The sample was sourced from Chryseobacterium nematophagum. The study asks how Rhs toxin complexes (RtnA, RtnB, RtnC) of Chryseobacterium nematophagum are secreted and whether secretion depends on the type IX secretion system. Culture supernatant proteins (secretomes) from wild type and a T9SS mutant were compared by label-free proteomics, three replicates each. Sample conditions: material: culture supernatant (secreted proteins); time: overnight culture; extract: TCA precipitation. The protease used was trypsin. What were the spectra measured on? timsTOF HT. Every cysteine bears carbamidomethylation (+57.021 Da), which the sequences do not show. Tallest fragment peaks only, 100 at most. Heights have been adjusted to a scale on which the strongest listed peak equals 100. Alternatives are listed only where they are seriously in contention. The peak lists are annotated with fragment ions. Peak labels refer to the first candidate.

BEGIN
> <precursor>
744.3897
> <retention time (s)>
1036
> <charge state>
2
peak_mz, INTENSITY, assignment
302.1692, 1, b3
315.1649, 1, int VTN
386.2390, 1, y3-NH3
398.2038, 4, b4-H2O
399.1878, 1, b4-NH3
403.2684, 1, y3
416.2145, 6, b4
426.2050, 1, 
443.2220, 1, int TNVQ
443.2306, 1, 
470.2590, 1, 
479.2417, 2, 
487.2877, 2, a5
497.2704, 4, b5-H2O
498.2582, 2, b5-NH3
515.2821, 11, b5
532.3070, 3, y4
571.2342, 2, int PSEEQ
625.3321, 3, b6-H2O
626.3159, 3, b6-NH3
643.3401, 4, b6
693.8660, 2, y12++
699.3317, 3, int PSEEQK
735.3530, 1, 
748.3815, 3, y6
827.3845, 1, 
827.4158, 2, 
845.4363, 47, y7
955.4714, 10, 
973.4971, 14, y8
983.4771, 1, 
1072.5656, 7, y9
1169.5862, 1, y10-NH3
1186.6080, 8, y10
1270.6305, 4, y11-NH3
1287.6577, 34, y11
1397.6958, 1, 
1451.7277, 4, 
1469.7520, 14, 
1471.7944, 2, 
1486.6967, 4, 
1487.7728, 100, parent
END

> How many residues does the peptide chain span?
A total of 13 residues.

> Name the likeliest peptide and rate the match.
TVTNVQPSEEQKK
Certainty: 99%
Also possible: -

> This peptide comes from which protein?
Bifunctional purine biosynthesis protein PurH (purH, A0A3M7LAK7), residues 381 to 393.

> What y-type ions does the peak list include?
y3, y4, y6, y7, y8, y9, y10, y11 and y12.

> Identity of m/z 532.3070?
m/z 532.3070 represents y4, namely the last 4 residues (EQKK), charge 1+.

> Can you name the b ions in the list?
b3, b4, b5 and b6.